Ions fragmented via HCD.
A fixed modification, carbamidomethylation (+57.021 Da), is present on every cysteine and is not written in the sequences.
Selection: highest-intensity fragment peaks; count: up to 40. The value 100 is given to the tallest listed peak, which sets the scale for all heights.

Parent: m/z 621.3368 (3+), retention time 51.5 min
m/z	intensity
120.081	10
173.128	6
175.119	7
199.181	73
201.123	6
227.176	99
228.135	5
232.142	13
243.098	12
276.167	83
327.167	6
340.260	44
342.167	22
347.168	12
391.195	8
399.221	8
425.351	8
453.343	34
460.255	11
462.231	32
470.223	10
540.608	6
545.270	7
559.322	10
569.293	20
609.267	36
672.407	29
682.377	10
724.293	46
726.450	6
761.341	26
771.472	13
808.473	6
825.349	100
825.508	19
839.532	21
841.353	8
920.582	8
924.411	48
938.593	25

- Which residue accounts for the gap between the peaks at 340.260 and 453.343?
  The separation is 113.083, consistent with leucine or isoleucine (L/I) at residue mass 113.084.

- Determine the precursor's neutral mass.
  Subtract 1.00728 from the m/z and multiply the result by 3: 1860.989 Da.

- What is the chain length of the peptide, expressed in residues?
  Number of residues: 17.

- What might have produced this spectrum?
  ILLILTDGVVTDM(+15.99)ADTR 99%

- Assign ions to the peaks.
  175.119 is y1, 276.167 is y2, 391.195 is y3, 462.231 is y4, 609.267 is y5, 724.293 is y6, 825.349 is y7, 924.411 is y8, 227.176 is b2, 340.260 is b3, 453.343 is b4, 839.532 is b8, 938.593 is b9, 545.270 is y5-CH4SO, 761.341 is y7-CH4SO, 920.582 is b9-H2O, 199.181 is a2, 425.351 is a4, 173.128 is internal-VT-CO, 201.123 is internal-VT